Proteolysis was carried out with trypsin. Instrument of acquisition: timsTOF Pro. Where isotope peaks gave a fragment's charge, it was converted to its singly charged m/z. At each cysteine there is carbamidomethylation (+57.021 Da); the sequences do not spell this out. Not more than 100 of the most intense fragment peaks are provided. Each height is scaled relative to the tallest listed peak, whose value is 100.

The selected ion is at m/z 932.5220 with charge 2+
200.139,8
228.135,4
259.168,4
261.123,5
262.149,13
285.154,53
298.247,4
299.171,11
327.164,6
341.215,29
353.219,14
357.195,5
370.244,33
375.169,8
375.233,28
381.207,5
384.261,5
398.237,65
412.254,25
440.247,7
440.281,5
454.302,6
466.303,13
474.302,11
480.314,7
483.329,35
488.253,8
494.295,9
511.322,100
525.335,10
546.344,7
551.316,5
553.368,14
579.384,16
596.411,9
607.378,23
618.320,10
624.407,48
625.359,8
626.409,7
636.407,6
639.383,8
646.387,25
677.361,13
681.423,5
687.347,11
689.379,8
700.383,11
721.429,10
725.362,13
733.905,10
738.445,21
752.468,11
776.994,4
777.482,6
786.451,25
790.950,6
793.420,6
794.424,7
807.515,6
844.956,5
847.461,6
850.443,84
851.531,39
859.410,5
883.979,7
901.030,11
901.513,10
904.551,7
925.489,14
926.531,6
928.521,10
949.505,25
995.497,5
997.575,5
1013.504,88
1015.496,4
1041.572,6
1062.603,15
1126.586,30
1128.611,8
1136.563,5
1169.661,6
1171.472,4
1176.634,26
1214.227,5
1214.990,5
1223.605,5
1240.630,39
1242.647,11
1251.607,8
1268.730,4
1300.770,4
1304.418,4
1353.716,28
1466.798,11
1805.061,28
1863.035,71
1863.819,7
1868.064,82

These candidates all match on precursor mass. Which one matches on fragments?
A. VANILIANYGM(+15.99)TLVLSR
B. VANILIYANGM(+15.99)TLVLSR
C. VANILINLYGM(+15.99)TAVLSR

VANILINLYGM(+15.99)TAVLSR, choice C. b and y ions matched in the spectrum: 13 for A, 13 for B and 20 for C.

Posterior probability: 99%
Fragment annotation: internal NI-CO 200.139; internal NI 228.135; y2 262.149; b3 285.154; internal ANI 299.171; internal NIL 341.215; a4 370.244; y3 375.233; b4-NH3 381.207; b4 398.237; internal ANIL 412.254; internal NILI 454.302; y4 474.302; a5 483.329; b5-NH3 494.295; b5 511.322; a6 596.411; b6-NH3 607.378; b6 624.407; y6 646.387; y12²⁺ 677.361; y13²⁺ 733.905; b7 738.445; y7 793.420; y15²⁺ 847.461; y8 850.443; b8 851.531; y9-CH4SO 949.505; y9-H2O 995.497; b9-NH3 997.575; y9 1013.504; y10 1126.586; y11-CH4SO 1176.634; y11-NH3 1223.605; y11 1240.630; y12 1353.716; y13 1466.798